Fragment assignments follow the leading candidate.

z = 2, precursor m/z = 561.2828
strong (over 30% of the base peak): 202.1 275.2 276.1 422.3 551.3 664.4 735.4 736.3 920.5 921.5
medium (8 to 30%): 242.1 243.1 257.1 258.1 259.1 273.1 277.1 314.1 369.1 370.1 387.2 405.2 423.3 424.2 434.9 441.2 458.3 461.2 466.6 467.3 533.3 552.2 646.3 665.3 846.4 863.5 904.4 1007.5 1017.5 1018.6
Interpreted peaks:
275.2,y2
422.3,y3
551.3,y4
664.4,y5
735.4,y6
863.5,y7
920.5,y8
461.2,y8(2+)
1007.5,y9
202.1,b2
259.1,b3
387.2,b4
458.3,b5
257.1,y2-H2O
258.1,y2-NH3
405.2,y3-NH3
533.3,y4-H2O
646.3,y5-H2O
846.4,y7-NH3
242.1,b3-NH3
370.1,b4-NH3
441.2,b5-NH3
423.3,y3 M+1
665.3,y5 M+1
736.3,y6 M+1
Top hit: NSGQALEFKQ (0.75) / NSGQAIEFKQ (0.20)
Mass alone cannot separate the I and L versions.
Observed mass: 1120.551 Da

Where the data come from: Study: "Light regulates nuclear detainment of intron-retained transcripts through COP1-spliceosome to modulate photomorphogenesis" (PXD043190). The material is from Arabidopsis thaliana. Recorded for this sample: genotype: DCS5 overexpression (YFP tag); treatment: immunoprecipitation bait DCS5 (YFP tag). The digestion used trypsin. Fragment spectra were generated by HCD and measured on Orbitrap Fusion. MS2 resolution: low (0.5 m/z tolerance).